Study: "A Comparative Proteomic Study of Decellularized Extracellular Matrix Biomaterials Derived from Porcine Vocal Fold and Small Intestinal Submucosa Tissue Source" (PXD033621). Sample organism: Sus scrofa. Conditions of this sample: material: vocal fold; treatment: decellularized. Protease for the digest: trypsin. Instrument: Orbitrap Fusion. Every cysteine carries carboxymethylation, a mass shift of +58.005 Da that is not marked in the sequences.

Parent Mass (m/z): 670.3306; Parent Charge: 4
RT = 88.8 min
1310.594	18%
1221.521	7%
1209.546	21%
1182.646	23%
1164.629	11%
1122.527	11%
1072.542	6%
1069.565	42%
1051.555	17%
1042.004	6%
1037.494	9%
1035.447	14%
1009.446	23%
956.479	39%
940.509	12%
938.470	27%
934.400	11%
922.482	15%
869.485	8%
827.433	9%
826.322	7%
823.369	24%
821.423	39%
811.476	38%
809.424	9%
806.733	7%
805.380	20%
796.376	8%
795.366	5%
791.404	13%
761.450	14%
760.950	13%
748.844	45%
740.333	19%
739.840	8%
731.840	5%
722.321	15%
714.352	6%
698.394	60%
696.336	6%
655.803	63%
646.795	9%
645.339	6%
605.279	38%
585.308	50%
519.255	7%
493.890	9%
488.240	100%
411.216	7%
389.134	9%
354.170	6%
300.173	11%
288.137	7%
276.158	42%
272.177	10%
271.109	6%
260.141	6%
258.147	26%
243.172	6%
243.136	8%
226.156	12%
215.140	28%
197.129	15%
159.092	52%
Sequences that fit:
1. EIEPKPDFILWTGDDTPHVPDEK, probable
Formula: C122H180N28O40; Monoisotopic mass: 2677.2912 Da; Explained intensity: 77%; Stretches of unproven order: E1-I2, E3-F8, G13-D14, P17-V19, P20-D21, E22-K23
Peaks accounted for:
mz,ion
159.092,Imm-W
197.129,int. VP
215.140,a2
226.156,int. PK
243.136,b2
258.147,y2-18
260.141,int. WT-28
272.177,int. LW-28
276.158,y2
288.137,int. WT
300.173,int. LW
354.170,b3-18
389.134,int. TGDD
411.216,y7^2+
488.240,y4
519.255,y9^2+
585.308,int. PKPDF
605.279,y11^2+
646.795,y12-18^2+
655.803,y12^2+
698.394,int. PKPDFI
739.840,y13-18^2+
740.333,y13-17^2+
748.844,y13^2+
791.404,b7-18
796.376,y14-18^2+
805.380,y14^2+
821.423,y7
922.482,y8
938.470,b8-18
956.479,b8
1037.494,y9
1051.555,b9-18
1069.565,b9
1164.629,b10-18
1182.646,b10
1209.546,y11
1310.594,y12